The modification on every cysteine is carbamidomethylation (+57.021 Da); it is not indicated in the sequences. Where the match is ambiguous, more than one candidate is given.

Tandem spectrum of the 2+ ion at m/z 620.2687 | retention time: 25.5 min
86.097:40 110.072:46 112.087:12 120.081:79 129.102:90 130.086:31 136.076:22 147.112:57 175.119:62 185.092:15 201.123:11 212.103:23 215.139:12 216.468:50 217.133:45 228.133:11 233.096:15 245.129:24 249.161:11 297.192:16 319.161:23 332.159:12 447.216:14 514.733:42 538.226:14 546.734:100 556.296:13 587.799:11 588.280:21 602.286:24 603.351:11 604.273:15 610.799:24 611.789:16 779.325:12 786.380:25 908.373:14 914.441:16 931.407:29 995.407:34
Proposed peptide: FPSEM[+15.9949]NAQGDK
Match confidence: confident
Modifications: oxidation on M5; Chemical formula: C51H78N14O20S; Monoisotopic mass: 1238.5238 Da; Precursor mass error: -0.7 ppm; Intensity explained: 56%; Cleavages seen: 7 of 10; Neutral mass: 1238.523 Da
Ions assigned: 120.081 [imm. F], 129.102 [y1-H2O], 130.086 [y1-NH3], 147.112 [y1], 185.092 [internal PS], 217.133 [a2], 245.129 [b2], 319.161 [y3], 332.159 [b3], 447.216 [y4], 514.733 [y10-CH4SO++], 538.226 [y10-NH3++], 546.734 [y10++], 779.325 [y7], 908.373 [y8], 931.407 [y9-CH4SO], 995.407 [y9]

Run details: The biological source of the sample is Mus musculus. The sample: strain: C57BL/6; material: jejunum enterocytes. Proteolysis: trypsin. Fragment ions were generated by HCD.